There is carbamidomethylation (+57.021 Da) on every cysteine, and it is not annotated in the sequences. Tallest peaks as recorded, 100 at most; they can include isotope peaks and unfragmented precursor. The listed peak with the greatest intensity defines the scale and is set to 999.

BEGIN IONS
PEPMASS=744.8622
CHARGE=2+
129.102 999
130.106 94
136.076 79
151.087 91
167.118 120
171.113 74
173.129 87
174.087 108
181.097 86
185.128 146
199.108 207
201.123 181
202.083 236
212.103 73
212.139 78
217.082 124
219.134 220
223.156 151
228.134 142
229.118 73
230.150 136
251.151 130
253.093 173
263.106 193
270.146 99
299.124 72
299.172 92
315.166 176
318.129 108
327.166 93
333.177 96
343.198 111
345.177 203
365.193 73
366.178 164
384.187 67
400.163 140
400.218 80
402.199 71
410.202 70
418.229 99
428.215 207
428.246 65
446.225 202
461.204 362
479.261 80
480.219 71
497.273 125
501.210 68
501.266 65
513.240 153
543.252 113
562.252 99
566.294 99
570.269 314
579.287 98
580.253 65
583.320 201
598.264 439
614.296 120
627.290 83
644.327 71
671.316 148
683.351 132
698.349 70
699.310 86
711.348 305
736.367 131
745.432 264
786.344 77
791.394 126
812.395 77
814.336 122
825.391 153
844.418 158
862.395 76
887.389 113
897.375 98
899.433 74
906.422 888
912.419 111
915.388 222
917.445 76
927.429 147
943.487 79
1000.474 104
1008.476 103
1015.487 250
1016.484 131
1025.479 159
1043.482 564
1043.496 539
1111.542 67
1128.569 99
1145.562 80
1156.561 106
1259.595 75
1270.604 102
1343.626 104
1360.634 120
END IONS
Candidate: KTDTPTFDHINSL
Match probability: 0.90
Other candidates: none
Molecular formula: C65H101N17O23 | Monoisotopic mass: 1487.7256 Da | Mass error: -10.6 ppm | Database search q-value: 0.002 | Protein's organism: Caenorhabditis elegans | Measured neutral mass: 1487.710 Da | Residues whose order the peaks leave open: P5-T6, S12-L13
Identified fragments:
* 219.134 = y2
* 333.177 = y3
* 583.320 = y5
* 698.349 = y6
* 1259.595 = y11
* 1360.634 = y12
* 230.150 = b2
* 345.177 = b3
* 446.225 = b4
* 644.327 = b6
* 791.394 = b7
* 906.422 = b8
* 1043.482 = b9
* 1156.561 = b10
* 1270.604 = b11
* 201.123 = y2-H2O
* 315.166 = y3-H2O
* 428.246 = y4-H2O
* 566.294 = y5-NH3
* 212.139 = b2-H2O
* 327.166 = b3-H2O
* 428.215 = b4-H2O
* 1025.479 = b9-H2O
* 513.240 = b9-H2O++
* 570.269 = b10-NH3++
* 418.229 = a4
* 1015.487 = a9
* 1128.569 = a10
* 318.129 = TDT internal
* 365.193 = HIN internal
* 366.178 = DHI internal
* 400.163 = FDH internal
* 461.204 = PTFD internal
* 480.219 = DHIN internal
* 501.210 = TFDH internal
* 598.264 = PTFDH internal
* 711.348 = PTFDHI internal
* 1016.484 = a9 isotope

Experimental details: Biological source: Caenorhabditis elegans. Conditions of this sample: strain: syp-4::ha(ie29); gfp::cosa-1(meIs8); genotype: HA-tagged SYP-4, GFP-tagged COSA-1; material: meiotic nuclei from germline; time: young adult (48 hours after L1); medium: peptone-enriched nematode growth medium with E. coli OP50; treatment: bait: anti-HA antibody (SYP-4::HA); extract: anti-HA immunoprecipitation, in-gel digestion. Proteins were digested with chymotrypsin.